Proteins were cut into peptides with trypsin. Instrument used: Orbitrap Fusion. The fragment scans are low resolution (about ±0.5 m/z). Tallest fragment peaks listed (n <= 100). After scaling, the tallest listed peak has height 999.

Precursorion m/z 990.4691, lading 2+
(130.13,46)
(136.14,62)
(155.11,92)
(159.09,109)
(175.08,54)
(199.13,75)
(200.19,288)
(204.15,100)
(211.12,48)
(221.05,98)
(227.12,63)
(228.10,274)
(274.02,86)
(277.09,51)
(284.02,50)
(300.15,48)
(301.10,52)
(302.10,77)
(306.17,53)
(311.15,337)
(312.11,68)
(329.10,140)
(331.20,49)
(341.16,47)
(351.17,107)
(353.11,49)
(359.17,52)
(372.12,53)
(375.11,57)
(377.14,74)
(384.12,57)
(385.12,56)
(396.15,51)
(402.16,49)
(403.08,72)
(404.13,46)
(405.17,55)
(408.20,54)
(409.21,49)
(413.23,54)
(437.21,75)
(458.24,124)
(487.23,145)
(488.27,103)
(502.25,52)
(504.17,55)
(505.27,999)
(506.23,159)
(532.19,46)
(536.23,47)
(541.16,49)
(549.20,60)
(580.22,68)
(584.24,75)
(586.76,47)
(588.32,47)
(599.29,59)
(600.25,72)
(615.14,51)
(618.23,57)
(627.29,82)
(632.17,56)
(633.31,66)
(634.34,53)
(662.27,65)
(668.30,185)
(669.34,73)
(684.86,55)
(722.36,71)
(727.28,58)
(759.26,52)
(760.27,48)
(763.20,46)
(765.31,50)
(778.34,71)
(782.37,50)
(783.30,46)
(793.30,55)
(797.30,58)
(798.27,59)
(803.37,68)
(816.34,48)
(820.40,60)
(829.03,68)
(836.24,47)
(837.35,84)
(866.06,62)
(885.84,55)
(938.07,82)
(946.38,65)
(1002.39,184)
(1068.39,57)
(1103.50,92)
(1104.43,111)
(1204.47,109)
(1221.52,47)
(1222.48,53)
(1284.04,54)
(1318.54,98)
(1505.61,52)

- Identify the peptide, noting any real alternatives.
  NITFWNTTGYNYPGFGK
Confidence in the match: secure, 99%
Also possible: none found

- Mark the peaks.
  204.15	y2
351.17	y3
408.20	y4
505.27	y5
668.30	y6
782.37	y7
1002.39	y9
1103.50	y10
1204.47	y11
1318.54	y12
228.10	b2
329.10	b3
662.27	b5
130.13	y1-NH3
487.23	y5-H2O
765.31	y7-NH3
211.12	b2-NH3
311.15	b3-H2O
458.24	b4-H2O
759.26	b6-NH3
200.19	a2
301.10	a3
136.14	immonium Y
159.09	immonium W
506.23	y5 iso1
669.34	y6 iso1

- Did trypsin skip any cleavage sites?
  Missed cleavages: none.

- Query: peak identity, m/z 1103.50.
  mz=1103.50; ion=y10; description=the last 10 residues (TGYNYPGFGK), charge 1+